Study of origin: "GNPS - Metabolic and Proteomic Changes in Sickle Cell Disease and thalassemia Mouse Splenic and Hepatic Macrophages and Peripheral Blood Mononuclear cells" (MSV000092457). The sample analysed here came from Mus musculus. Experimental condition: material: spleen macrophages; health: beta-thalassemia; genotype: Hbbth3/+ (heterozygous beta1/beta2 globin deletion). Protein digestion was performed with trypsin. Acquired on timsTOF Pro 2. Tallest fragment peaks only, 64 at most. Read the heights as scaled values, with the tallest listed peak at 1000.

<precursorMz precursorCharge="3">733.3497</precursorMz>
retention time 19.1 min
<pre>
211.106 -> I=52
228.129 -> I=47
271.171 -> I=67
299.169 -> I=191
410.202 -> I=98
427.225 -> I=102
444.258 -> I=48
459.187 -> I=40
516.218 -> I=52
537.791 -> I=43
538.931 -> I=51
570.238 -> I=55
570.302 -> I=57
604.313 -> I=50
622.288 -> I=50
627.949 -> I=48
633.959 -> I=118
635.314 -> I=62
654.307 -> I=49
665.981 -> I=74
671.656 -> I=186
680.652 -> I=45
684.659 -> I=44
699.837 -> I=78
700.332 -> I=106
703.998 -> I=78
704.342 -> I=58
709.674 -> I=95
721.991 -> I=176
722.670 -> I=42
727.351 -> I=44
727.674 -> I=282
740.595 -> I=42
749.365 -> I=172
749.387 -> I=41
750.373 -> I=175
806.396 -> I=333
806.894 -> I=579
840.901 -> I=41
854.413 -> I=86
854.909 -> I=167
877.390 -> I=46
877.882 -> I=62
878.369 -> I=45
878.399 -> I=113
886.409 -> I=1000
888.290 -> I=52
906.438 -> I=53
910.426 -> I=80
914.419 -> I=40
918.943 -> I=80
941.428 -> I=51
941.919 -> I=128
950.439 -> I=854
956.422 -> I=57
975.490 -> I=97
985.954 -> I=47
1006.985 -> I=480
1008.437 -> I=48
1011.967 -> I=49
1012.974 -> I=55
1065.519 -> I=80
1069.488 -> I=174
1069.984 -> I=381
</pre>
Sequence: ANLQC(+57.02)NVEM(+15.99)QAINMHRPR
Probability correct: 50%
Could also be: ANLQC(+57.02)NVEMQAINM(+15.99)HRPR (40%)
Measured neutral mass: 2197.027 Da
Assignments (best match):
<pre>
211.106 -> I=52 "?"
228.129 -> I=47 "?"
271.171 -> I=67 "?"
299.169 -> I=191 "b(3)+"
410.202 -> I=98 "b(4)-NH3+"
427.225 -> I=102 "b(4)+"
444.258 -> I=48 "?"
459.187 -> I=40 "?"
516.218 -> I=52 "int. NLQC(+57.02)"
537.791 -> I=43 "?"
538.931 -> I=51 "?"
570.238 -> I=55 "b(5)-NH3+"
570.302 -> I=57 "?"
604.313 -> I=50 "?"
622.288 -> I=50 "?"
627.949 -> I=48 "?"
633.959 -> I=118 "y(15)+++"
635.314 -> I=62 "y(10)++"
654.307 -> I=49 "?"
665.981 -> I=74 "?"
671.656 -> I=186 "y(16)+++"
680.652 -> I=45 "?"
684.659 -> I=44 "?"
699.837 -> I=78 "y(11)++"
700.332 -> I=106 "y(11)++ iso1"
703.998 -> I=78 "?"
704.342 -> I=58 "?"
709.674 -> I=95 "y(17)+++"
721.991 -> I=176 "?"
722.670 -> I=42 "?"
727.351 -> I=44 "p-H2O+++"
727.674 -> I=282 "p-NH3+++"
740.595 -> I=42 "?"
749.365 -> I=172 "y(12)++"
749.387 -> I=41 "?"
750.373 -> I=175 "?"
806.396 -> I=333 "y(13)++"
806.894 -> I=579 "y(13)++ iso1"
840.901 -> I=41 "?"
854.413 -> I=86 "y(14)-CH4SO++"
854.909 -> I=167 "y(14)-CH4SO++ iso1"
877.390 -> I=46 "b(15)-NH3++"
877.882 -> I=62 "y(14)-NH3++"
878.369 -> I=45 "?"
878.399 -> I=113 "?"
886.409 -> I=1000 "y(14)++"
888.290 -> I=52 "?"
906.438 -> I=53 "?"
910.426 -> I=80 "?"
914.419 -> I=40 "?"
918.943 -> I=80 "?"
941.428 -> I=51 "y(15)-H2O++"
941.919 -> I=128 "y(15)-NH3++"
950.439 -> I=854 "y(15)++"
956.422 -> I=57 "?"
975.490 -> I=97 "?"
985.954 -> I=47 "?"
1006.985 -> I=480 "y(16)++"
1008.437 -> I=48 "?"
1011.967 -> I=49 "?"
1012.974 -> I=55 "?"
1065.519 -> I=80 "?"
1069.488 -> I=174 "?"
1069.984 -> I=381 "?"
</pre>